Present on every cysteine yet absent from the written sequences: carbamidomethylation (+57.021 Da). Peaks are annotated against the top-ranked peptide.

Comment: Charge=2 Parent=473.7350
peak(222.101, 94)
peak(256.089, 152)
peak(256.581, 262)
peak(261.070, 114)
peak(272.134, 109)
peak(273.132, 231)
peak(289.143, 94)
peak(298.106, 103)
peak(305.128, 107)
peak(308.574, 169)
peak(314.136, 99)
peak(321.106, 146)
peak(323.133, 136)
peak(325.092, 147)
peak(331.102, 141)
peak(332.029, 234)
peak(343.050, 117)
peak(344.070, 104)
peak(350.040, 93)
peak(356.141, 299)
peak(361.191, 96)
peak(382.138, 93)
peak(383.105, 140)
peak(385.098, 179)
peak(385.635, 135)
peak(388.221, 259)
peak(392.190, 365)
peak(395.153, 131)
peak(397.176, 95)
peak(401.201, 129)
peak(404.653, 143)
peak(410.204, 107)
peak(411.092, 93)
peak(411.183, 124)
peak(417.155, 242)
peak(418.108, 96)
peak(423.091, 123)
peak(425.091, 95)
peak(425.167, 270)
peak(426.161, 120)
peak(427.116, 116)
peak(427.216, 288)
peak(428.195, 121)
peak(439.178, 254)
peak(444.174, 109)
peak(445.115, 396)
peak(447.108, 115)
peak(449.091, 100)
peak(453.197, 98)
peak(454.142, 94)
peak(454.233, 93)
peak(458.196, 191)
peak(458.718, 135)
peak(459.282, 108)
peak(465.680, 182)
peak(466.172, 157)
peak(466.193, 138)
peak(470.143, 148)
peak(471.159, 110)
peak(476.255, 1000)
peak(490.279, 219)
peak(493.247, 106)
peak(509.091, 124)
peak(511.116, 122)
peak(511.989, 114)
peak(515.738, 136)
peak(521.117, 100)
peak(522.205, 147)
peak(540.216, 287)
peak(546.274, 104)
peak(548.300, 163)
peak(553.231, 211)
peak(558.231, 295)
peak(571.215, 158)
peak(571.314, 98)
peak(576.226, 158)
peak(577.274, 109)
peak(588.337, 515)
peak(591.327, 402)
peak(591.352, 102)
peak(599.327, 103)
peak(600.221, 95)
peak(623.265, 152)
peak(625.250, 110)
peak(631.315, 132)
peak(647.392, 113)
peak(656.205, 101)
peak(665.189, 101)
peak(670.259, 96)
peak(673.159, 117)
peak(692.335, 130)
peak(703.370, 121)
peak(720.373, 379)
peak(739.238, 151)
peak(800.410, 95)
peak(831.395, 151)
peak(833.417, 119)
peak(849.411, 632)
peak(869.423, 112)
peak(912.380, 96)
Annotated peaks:
mz,ion
356.14,b3
439.18,b4-H2O
490.28,y4
540.22,b5-H2O
558.23,b5
591.33,y5
720.37,y6
831.40,y7-H2O
849.41,y7
Candidate sequences: {"PEETTLEK": "98%"}
Modified residues: none
Calculated monoisotopic mass: 945.4655 Da
Error: -10.6 ppm
Share of listed intensity explained: 17%
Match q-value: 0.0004
Neutral mass: 945.455 Da

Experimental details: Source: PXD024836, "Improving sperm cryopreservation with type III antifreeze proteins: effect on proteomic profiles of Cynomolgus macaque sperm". Experimental condition: organism: Macaca fascicularis; material: sperm. The enzyme used for digestion was trypsin. Instrument | timsTOF Pro.